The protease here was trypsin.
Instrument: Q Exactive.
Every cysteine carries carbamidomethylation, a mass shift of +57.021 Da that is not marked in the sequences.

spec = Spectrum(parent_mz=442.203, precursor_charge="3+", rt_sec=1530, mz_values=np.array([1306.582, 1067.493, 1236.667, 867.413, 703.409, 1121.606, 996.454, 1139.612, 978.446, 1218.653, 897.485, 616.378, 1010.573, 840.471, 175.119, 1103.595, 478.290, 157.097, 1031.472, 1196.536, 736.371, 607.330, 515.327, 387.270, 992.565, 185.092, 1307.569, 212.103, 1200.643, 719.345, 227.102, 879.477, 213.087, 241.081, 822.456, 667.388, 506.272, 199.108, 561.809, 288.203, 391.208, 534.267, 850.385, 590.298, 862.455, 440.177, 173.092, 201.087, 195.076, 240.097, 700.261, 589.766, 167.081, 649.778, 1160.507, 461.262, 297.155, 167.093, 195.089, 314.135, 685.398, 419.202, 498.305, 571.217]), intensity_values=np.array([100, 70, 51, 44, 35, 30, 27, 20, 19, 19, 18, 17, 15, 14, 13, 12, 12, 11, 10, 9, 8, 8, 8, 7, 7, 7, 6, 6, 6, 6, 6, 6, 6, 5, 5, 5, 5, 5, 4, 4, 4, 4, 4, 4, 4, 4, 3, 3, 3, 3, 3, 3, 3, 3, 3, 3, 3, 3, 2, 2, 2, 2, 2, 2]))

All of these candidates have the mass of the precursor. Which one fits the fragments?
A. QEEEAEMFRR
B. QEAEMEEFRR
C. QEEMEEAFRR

Selected: B, QEAEMEEFRR.

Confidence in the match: 99%
Ion assignments: y1+ = 175.119 | b2-H2O+ = 240.097 | b2-NH3+ = 241.081 | b4-H2O+ = 440.177 | y3-NH3+ = 461.262 | y3+ = 478.290 | b5-H2O+ = 571.217 | y9-H2O++ = 589.766 | y4-NH3+ = 590.298 | y4+ = 607.330 | b6-H2O+ = 700.261 | y5-NH3+ = 719.345 | y5+ = 736.371 | y6-NH3+ = 850.385 | y6+ = 867.413 | y7-H2O+ = 978.446 | y7+ = 996.454 | y8+ = 1067.493 | y9+ = 1196.536
Probably mixed in: SPELGHSTQVLR (3+, m/z 441.91): b2+ = 185.092 | y2+ = 288.203 | b3+ = 314.135 | y3+ = 387.270 | y4+ = 515.327 | y5+ = 616.378 | y6+ = 703.409 | y7+ = 840.471 | y8+ = 897.485 | y9+ = 1010.573 | y10+ = 1139.612 | y11+ = 1236.667